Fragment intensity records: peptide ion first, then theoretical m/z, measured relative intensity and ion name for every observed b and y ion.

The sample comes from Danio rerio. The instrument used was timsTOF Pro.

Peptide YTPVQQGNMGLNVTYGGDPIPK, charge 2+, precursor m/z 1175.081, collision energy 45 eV
244.166 | 0.26 [y2]
265.118 | 0.44 [b2]
357.250 | 0.35 [y3]
362.171 | 0.24 [b3]
454.302 | 1.00 [y4]
461.239 | 0.34 [b4]
569.329 | 0.16 [y5]
589.298 | 0.62 [b5]
626.351 | 0.43 [y6]
683.372 | 0.77 [y7]
717.357 | 0.51 [b6]
774.378 | 0.23 [b7]
846.436 | 0.30 [y8]
888.421 | 0.10 [b8]
947.483 | 0.42 [y9]
1019.461 | 0.20 [b9]
1046.552 | 0.68 [y10]
1076.483 | 0.25 [b10]
1160.595 | 0.33 [y11]
1189.567 | 0.16 [b11]
1273.679 | 0.10 [y12]
1330.700 | 0.10 [y13]
1402.678 | 0.20 [b13]
1461.741 | 0.14 [y14]
1632.805 | 0.50 [y16]

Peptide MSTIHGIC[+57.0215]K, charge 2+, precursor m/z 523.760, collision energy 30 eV
219.080 | 0.09 [b2]
307.143 | 0.55 [y2]
320.127 | 0.07 [b3]
420.228 | 0.10 [y3]
433.212 | 0.14 [b4]
477.249 | 0.96 [y4]
570.270 | 0.11 [b5]
614.308 | 1.00 [y5]
627.292 | 0.13 [b6]
727.392 | 0.23 [y6]
740.376 | 0.08 [b7]
828.440 | 0.26 [y7]
900.407 | 0.03 [b8]
915.472 | 0.15 [y8]

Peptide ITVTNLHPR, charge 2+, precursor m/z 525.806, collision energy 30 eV
215.139 | 0.24 [b2]
272.172 | 0.23 [y2]
314.207 | 0.25 [b3]
409.231 | 1.00 [y3]
415.255 | 0.06 [b4]
522.315 | 0.06 [y4]
529.298 | 0.31 [b5]
636.358 | 0.68 [y5]
642.382 | 0.38 [b6]
737.405 | 0.96 [y6]
836.474 | 0.56 [y7]
876.494 | 0.30 [b8]
937.521 | 0.21 [y8]

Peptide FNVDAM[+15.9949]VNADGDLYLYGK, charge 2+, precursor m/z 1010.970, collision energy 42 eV
262.119 | 1.00 [b2]
361.187 | 0.63 [b3]
367.198 | 0.41 [y3]
480.282 | 0.66 [y4]
547.251 | 0.63 [b5]
643.345 | 0.30 [y5]
793.355 | 0.30 [b7]
1043.504 | 0.12 [y9]

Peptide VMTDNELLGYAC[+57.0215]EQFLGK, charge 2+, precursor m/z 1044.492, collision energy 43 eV
231.116 | 0.36 [b2]
317.218 | 0.75 [y3]
464.287 | 0.33 [y4]
592.345 | 0.44 [y5]
690.276 | 0.33 [b6]
721.388 | 0.38 [y6]
803.360 | 0.95 [b7]
916.444 | 0.15 [b8]
952.456 | 0.23 [y8]
1115.519 | 0.18 [y9]
1172.541 | 1.00 [y10]
1207.566 | 0.31 [b11]
1285.625 | 0.34 [y11]